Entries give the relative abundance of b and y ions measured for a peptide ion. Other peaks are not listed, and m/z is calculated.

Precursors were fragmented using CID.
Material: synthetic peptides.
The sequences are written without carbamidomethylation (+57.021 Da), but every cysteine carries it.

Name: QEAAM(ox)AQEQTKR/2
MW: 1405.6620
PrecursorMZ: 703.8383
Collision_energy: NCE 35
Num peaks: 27
258.108 7 b2
303.214 5 y2
329.146 7 b3
395.214 1 y6^2
400.183 4 b4
404.262 14 y3
430.733 3 y7^2
504.251 14 y8^2
532.320 31 y4
539.769 18 y9^2
547.218 4 b5
575.288 100 y10^2
616.782 1 b11^2
618.255 5 b6
639.809 12 y11^2
661.363 32 y5
746.314 3 b7
789.421 36 y6
860.458 64 y7
875.356 7 b8
1003.415 3 b9
1007.494 25 y8
1078.531 24 y9
1104.463 3 b10
1149.568 19 y10
1232.558 7 b11
1278.611 1 y11

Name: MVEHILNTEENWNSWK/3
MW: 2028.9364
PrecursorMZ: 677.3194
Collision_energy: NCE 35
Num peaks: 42
231.116 7 b2
249.112 1 b4^2
305.655 1 b5^2
333.192 11 y2
360.159 5 b3
360.677 2 y5^2
362.197 2 b6^2
417.698 8 y6^2
419.218 6 b7^2
420.224 27 y3
469.742 13 b8^2
482.220 16 y7^2
497.218 4 b4
534.263 100 b9^2
534.267 100 y4
546.741 5 y8^2
598.784 47 b10^2
610.302 15 b5
654.286 15 y10^2
655.806 45 b11^2
710.828 6 y11^2
720.346 44 y5
723.386 38 b6
748.846 47 b12^2
767.370 2 y12^2
805.867 27 b13^2
834.389 64 y6
837.429 34 b7
849.383 21 b14^2
900.421 19 y14^2
938.476 14 b8
942.423 29 b15^2
963.432 88 y7
1067.519 22 b9
1092.474 13 y8
1193.522 4 y9
1196.562 7 b10
1307.565 1 y10
1310.604 4 b11
1420.649 1 y11
1496.684 1 b12
1610.727 1 b13

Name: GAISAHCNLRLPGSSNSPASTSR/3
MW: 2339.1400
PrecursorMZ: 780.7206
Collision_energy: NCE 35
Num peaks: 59
242.150 1 b3
261.138 1 y5^2
262.151 1 y2
269.143 3 b6^2
309.664 2 y6^2
329.182 2 b4
349.158 1 b7^2
353.180 1 y7^2
363.199 1 y3
400.219 2 b5
406.179 1 b8^2
410.201 1 y8^2
450.231 2 y4
462.721 1 b9^2
497.233 1 y10^2
521.268 2 y5
537.278 11 b6
540.772 26 b10^2
574.271 19 y12^2
597.314 22 b11^2
618.321 18 y6
630.813 6 y13^2
645.840 5 b12^2
674.351 7 b13^2
697.309 9 b7
705.353 11 y7
708.863 24 y14^2
717.867 5 b14^2
761.383 12 b15^2
765.405 15 y15^2
811.352 2 b8
818.405 8 b16^2
819.396 9 y8
822.427 32 y16^2
861.921 10 b17^2
902.442 78 y17^2
906.428 8 y9
910.447 2 b18^2
924.436 8 b9
945.966 5 b19^2
970.971 100 y18^2
989.482 2 b20^2
993.460 4 y10
1006.490 37 y19^2
1040.005 2 b21^2
1050.006 77 y20^2
1050.481 77 y11
1080.537 3 b10
1083.521 3 b22^2
1106.548 9 y21^2
1142.067 1 y22^2
1147.534 26 y12
1193.621 8 b11
1260.618 5 y13
1290.674 1 b12
1347.695 1 b13
1416.719 1 y14
1434.727 1 b14
1722.834 1 b17

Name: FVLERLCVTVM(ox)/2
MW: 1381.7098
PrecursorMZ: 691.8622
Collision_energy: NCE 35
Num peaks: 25
247.144 3 b2
265.122 16 y2
323.190 1 b5^2
360.228 2 b3
366.169 31 y3
465.238 16 y4
489.271 3 b4
509.281 2 b8^2
512.252 1 y8^2
559.805 14 b9^2
568.794 11 y9^2
609.339 19 b10^2
618.328 2 y10^2
625.268 16 y5
645.372 9 b5
738.352 6 y6
758.456 22 b6
894.454 5 y7
918.487 30 b7
1017.555 100 b8
1023.496 6 y8
1118.603 33 b9
1136.580 8 y9
1217.671 68 b10
1235.649 1 y10

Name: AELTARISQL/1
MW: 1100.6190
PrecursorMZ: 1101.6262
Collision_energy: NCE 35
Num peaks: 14
314.171 1 b3
347.193 1 y3
415.219 2 b4
460.277 1 y4
486.256 4 b5
616.378 3 y5
642.357 17 b6
687.415 6 y6
755.441 4 b7
788.462 12 y7
842.473 6 b8
901.547 100 y8
970.532 45 b9
1030.589 1 y9

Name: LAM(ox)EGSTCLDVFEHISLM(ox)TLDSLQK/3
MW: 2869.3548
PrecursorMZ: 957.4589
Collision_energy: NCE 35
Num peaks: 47
332.164 6 b3
352.203 1 y6^2
388.255 2 y3
402.727 2 y7^2
461.206 10 b4
475.287 13 y4
476.244 6 y8^2
518.228 4 b5
576.302 2 y10^2
590.314 15 y5
605.260 6 b6
701.374 7 y12^2
703.398 7 y6
706.308 4 b7
765.895 10 y13^2
803.847 5 b14^2
804.446 17 y7
839.429 28 y14^2
860.389 9 b15^2
866.338 4 b8
888.964 17 y15^2
951.482 2 y8
979.422 4 b9
1033.965 4 b18^2
1064.566 12 y9
1083.035 41 y18^2
1094.449 8 b10
1133.558 49 y19^2
1151.598 31 y10
1177.074 74 y20^2
1193.518 8 b11
1242.061 3 b22^2
1264.682 10 y11
1270.106 100 y22^2
1298.603 5 b23^2
1340.586 4 b12
1362.632 8 b24^2
1379.143 2 y24^2
1401.741 3 y12
1469.629 3 b13
1530.783 3 y13
1606.688 1 b14
1677.852 1 y14
1719.772 1 b15
1776.920 1 y15
1806.804 2 b16
1919.888 1 b17

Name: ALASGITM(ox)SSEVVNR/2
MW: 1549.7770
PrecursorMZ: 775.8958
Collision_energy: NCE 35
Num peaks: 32
256.166 3 b3
289.162 28 y2
343.198 3 b4
388.230 43 y3
395.706 1 y7^2
400.219 9 b5
469.224 2 y8^2
487.299 35 y4
513.303 21 b6
519.748 4 y9^2
576.290 2 y10^2
604.801 3 y11^2
614.351 8 b7
616.341 19 y5
648.317 51 y12^2
683.835 53 y13^2
703.373 24 y6
740.377 4 y14^2
761.386 15 b8
790.405 41 y7
848.418 10 b9
935.450 7 b10
937.441 30 y8
1038.488 100 y9
1064.493 24 b11
1151.573 11 y10
1163.561 38 b12
1208.594 23 y11
1262.630 37 b13
1295.626 13 y12
1366.663 3 y13
1376.673 8 b14

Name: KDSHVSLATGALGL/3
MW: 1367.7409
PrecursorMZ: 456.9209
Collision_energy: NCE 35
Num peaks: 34
132.102 2 y1
166.084 1 b3^2
189.123 15 y2
234.614 1 b4^2
244.129 1 b2
284.148 1 b5^2
302.207 6 y3
327.664 1 b6^2
331.161 1 b3
373.245 1 y4
384.206 1 b7^2
419.725 2 b8^2
430.266 1 y5
468.220 1 b4
470.248 1 b9^2
498.759 1 b10^2
531.314 1 y6
534.278 18 b11^2
563.317 1 y12^2
567.289 1 b5
590.820 62 b12^2
602.351 1 y7
619.330 100 b13^2
654.321 1 b6
715.435 1 y8
767.405 1 b7
802.467 1 y9
838.442 1 b8
901.535 1 y10
939.489 1 b9
996.511 1 b10
1038.594 1 y11
1067.548 1 b11
1125.626 1 y12

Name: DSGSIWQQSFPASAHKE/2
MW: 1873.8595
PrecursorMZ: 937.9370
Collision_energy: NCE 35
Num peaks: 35
276.155 2 y2
347.120 2 b4
413.214 10 y3
460.204 3 b5
484.251 6 y4
551.270 1 y10^2
571.283 14 y5
615.299 1 y11^2
642.321 5 y6
646.283 7 b6
708.339 18 y12^2
739.373 100 y7
764.881 6 y13^2
774.342 8 b7
800.363 1 b15^2
808.397 8 y14^2
836.908 17 y15^2
864.410 9 b16^2
880.424 49 y16^2
886.442 25 y8
902.400 9 b8
973.474 33 y9
989.432 4 b9
1101.532 28 y10
1136.501 14 b10
1229.591 18 y11
1233.553 1 b11
1304.591 5 b12
1391.623 1 b13
1415.670 32 y12
1462.660 3 b14
1528.754 1 y13
1599.719 8 b15
1615.786 1 y14
1672.808 1 y15

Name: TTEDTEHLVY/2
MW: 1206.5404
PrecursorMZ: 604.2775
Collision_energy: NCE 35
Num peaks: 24
182.081 18 y1
203.103 5 b2
281.150 4 y2
332.145 1 b3
381.195 1 y6^2
394.234 1 y3
407.664 1 b7^2
438.709 1 y7^2
447.172 3 b4
464.206 19 b8^2
503.230 2 y8^2
513.741 68 b9^2
531.293 3 y4
548.220 1 b5
553.754 2 y9^2
660.335 2 y5
677.262 1 b6
761.383 4 y6
814.321 4 b7
876.410 7 y7
927.405 27 b8
1005.452 19 y8
1026.474 100 b9
1106.500 1 y9

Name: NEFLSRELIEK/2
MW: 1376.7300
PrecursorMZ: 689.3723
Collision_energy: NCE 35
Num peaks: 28
244.093 9 b2
276.155 17 y2
316.187 1 y5^2
374.193 3 b6^2
389.239 13 y3
391.161 24 b3
437.753 1 y7^2
438.714 2 b7^2
494.295 3 y8^2
495.256 3 b8^2
502.324 16 y4
504.245 3 b4
551.798 1 b9^2
567.830 74 y9^2
591.277 1 b5
616.320 2 b10^2
631.366 5 y5
632.351 11 y10^2
747.378 8 b6
787.467 7 y6
874.499 26 y7
876.421 29 b7
987.583 25 y8
989.505 54 b8
1102.589 100 b9
1134.652 18 y9
1231.632 60 b10
1263.694 1 y10

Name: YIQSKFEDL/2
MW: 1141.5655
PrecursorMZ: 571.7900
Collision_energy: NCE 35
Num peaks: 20
247.129 12 y2
277.155 39 b2
326.171 1 y5^2
376.171 1 y3
384.208 2 b6^2
405.213 19 b3
433.716 13 y7^2
448.729 1 b7^2
490.258 3 y8^2
492.245 7 b4
506.243 42 b8^2
523.240 10 y4
620.340 7 b5
651.335 8 y5
738.367 44 y6
767.409 4 b6
866.425 100 y7
896.451 27 b7
979.509 1 y8
1011.478 11 b8

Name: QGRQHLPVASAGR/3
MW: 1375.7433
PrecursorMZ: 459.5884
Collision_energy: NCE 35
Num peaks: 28
152.092 1 y3^2
175.119 1 y1
186.087 1 b2
231.127 1 y5^2
232.140 1 y2
303.178 1 y3
304.157 8 b5^2
329.188 100 y7^2
342.188 1 b3
360.699 88 b6^2
385.730 10 y8^2
390.210 5 y4
409.225 5 b7^2
461.247 2 y5
470.247 1 b4
494.278 3 b9^2
518.288 1 y10^2
537.794 1 b10^2
560.315 6 y6
573.312 1 b11^2
596.339 1 y11^2
601.823 1 b12^2
607.306 9 b5
657.368 77 y7
720.390 33 b6
770.452 1 y8
817.443 1 b7
916.511 1 b8

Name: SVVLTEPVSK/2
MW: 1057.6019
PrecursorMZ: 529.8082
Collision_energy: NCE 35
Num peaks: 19
187.108 1 b2
280.158 1 y5^2
286.176 52 b3
330.682 1 y6^2
333.213 1 y3
399.260 34 b4
430.266 26 y4
436.758 70 y8^2
486.292 1 y9^2
500.308 18 b5
559.309 36 y5
629.350 10 b6
660.356 100 y6
726.403 1 b7
773.440 76 y7
825.472 4 b8
872.509 79 y8
912.504 5 b9
971.577 1 y9